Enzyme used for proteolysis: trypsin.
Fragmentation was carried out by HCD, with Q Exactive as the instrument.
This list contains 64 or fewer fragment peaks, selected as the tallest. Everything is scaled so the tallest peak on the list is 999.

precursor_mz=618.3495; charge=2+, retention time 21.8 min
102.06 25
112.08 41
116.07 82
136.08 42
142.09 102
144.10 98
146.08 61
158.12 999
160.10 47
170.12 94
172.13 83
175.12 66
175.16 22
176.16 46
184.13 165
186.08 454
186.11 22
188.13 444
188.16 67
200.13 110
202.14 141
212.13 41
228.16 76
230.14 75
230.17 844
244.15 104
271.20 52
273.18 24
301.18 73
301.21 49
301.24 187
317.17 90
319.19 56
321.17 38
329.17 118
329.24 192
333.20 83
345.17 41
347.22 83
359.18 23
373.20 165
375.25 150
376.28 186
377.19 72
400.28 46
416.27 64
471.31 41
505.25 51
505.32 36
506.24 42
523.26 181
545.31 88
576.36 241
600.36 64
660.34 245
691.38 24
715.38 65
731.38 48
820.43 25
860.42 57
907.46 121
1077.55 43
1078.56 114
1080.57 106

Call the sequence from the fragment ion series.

For precursor m/z 618.3495 and charge 2+: neutral mass 1234.684 Da.

y fragments, read from the C-terminus, starting with one water and one proton (19.018):
y1 376.28: +357.26 = K(+229.16)
y2 505.32: +129.04 = E
y3 576.36: +71.04 = A
y4 691.38: +115.02 = D
y5 820.43: +129.05 = E
y6 907.46: +87.03 = S
Spacing between the final y ion and MH+: 328.23 = V with the terminal +229.16

The b series is read from the N-terminus and starts from a proton (1.007):
b1 329.24: +328.23 = V with the terminal +229.16
b2 416.27: +87.03 = S
b3 545.31: +129.04 = E
b4 660.34: +115.03 = D
b5 731.38: +71.04 = A
b6 860.42: +129.04 = E
What is left from the last b ion to MH+ less water: 357.26 = K(+229.16)

We match the spectrum to [TMT6plex]-VSEDAEK[TMT6plex], calculated mass 1234.681 Da.

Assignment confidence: firm, 99%
Interpreted peaks: {"E immonium": 102.06, "whole tag": 230.17, "a1": 301.24, "b1": 329.24, "y1": 376.28, "b2": 416.27, "y2": 505.32, "b3": 545.31, "y3": 576.36, "b4": 660.34, "y4": 691.38, "b5": 731.38, "y5": 820.43, "b6": 860.42, "y6": 907.46}